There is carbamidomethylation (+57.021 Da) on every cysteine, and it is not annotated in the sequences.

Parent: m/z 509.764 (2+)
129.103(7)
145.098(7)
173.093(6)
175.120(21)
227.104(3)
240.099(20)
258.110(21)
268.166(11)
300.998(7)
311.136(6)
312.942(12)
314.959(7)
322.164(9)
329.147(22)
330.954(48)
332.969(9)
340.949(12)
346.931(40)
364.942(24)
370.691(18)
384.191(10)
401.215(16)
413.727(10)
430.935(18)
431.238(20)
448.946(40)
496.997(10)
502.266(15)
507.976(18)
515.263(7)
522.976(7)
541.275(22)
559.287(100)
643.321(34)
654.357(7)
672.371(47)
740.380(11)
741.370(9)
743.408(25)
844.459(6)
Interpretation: SSTALGTPER
Match probability: 99%
Modifications: none
Formula: C41H71N13O17
Cleavages seen: 7 of 9
Protein: Transcription factor SOX-5 (SOX5, P35711)
Residues: 125-134
Precursor neutral mass: 1017.513 Da
Residues whose order the peaks leave open: P8-E9
Labelled peaks: 175.120 -> y1 | 401.215 -> y3 | 502.266 -> y4 | 559.287 -> y5 | 672.371 -> y6 | 743.408 -> y7 | 844.459 -> y8 | 384.191 -> y3-NH3 | 541.275 -> y5-H2O | 654.357 -> y6-H2O | 413.727 -> y8-H2O^2 | 258.110 -> b3-H2O | 329.147 -> b4-H2O | 145.098 -> internal TA-CO | 173.093 -> internal TA | 227.104 -> internal PE

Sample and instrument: Taxonomy: Homo sapiens. The spectra were recorded with HCD fragmentation.